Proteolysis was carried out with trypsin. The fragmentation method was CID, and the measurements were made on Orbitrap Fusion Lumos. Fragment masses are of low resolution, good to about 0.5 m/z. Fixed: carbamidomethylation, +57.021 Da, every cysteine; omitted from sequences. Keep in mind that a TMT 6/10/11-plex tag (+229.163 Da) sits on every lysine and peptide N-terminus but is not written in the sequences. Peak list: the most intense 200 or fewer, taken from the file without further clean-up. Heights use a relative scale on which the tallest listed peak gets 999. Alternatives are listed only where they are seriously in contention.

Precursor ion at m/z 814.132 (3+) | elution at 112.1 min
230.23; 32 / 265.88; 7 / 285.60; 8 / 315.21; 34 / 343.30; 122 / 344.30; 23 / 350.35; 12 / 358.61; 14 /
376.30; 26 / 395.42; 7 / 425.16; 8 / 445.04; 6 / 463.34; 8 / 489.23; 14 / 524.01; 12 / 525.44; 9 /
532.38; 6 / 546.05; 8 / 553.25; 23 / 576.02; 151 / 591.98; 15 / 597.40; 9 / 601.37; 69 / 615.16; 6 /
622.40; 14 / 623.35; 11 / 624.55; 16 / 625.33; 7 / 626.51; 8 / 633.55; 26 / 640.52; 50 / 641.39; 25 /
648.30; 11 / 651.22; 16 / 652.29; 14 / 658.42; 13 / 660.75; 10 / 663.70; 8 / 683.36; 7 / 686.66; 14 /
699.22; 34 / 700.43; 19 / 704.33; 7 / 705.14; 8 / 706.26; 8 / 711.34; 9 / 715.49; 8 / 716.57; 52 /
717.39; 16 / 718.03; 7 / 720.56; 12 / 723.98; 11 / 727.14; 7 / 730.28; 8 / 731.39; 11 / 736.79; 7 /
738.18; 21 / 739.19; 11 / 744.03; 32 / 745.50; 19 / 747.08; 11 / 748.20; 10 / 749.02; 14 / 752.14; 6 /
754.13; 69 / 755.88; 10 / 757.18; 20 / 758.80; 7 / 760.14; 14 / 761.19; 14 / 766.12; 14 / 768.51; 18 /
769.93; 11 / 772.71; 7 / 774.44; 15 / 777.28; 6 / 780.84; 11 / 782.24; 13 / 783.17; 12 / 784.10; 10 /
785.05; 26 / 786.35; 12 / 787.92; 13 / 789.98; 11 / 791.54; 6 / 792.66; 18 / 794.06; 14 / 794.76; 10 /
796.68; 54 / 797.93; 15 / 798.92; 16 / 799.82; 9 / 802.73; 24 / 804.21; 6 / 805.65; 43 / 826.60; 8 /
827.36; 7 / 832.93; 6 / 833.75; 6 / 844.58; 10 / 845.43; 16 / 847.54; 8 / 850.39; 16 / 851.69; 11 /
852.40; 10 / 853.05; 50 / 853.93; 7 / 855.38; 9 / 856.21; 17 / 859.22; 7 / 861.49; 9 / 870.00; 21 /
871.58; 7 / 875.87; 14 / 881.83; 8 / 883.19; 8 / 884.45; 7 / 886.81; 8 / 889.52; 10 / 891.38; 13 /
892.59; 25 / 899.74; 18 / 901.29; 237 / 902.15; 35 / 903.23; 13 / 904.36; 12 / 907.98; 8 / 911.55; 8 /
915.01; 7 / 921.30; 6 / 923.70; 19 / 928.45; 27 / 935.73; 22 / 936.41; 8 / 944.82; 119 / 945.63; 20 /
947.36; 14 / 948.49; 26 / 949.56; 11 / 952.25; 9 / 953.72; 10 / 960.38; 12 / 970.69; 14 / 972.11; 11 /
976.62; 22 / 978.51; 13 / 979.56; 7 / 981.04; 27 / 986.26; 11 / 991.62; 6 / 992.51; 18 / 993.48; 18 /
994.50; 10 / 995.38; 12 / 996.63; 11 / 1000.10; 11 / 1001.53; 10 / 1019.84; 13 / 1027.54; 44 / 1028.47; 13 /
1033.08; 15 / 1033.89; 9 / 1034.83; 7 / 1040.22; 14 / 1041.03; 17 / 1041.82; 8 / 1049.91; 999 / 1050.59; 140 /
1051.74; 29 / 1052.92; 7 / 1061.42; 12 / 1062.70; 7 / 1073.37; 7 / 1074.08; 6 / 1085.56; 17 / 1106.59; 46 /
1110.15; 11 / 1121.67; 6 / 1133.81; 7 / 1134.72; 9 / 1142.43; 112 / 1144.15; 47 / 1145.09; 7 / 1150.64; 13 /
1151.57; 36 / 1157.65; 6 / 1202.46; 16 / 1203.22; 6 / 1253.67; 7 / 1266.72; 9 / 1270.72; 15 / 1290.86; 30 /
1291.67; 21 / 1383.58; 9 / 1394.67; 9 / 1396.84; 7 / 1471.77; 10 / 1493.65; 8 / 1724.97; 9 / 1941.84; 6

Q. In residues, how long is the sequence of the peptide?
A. It has 18 residues.

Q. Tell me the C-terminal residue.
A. Lysine, symbol K.

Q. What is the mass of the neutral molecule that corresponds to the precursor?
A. First m/z − 1.00728, then × 3: 2439.374 Da.

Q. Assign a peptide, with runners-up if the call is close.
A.
1. LPLSPPLVEDSAFEPSRK (almost certain)

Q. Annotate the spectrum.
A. 1049.91: y17++, 901.29: y14++, 576.02: y8++, 343.30: b1, 944.82: y15++, 716.57: y4, 640.52: b4, 315.21: a1, 1290.86: b10, 376.30: y1, 633.55: y9++, 641.39: b4 13C, 935.73: y15-H2O++, 1291.67: b10 13C, 717.39: y4 13C

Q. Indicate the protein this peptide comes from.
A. Molybdopterin synthase catalytic subunit (MOCS2, O96007), residues 17 to 34.

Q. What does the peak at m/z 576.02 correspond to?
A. For m/z 576.02, the assignment is y8++: the last 8 residues (SAFEPSRK), charge 2+.

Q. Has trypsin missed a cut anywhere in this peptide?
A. missed=1; after R17.

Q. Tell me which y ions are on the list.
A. y1, y4, y8, y9, y14, y15 and y17.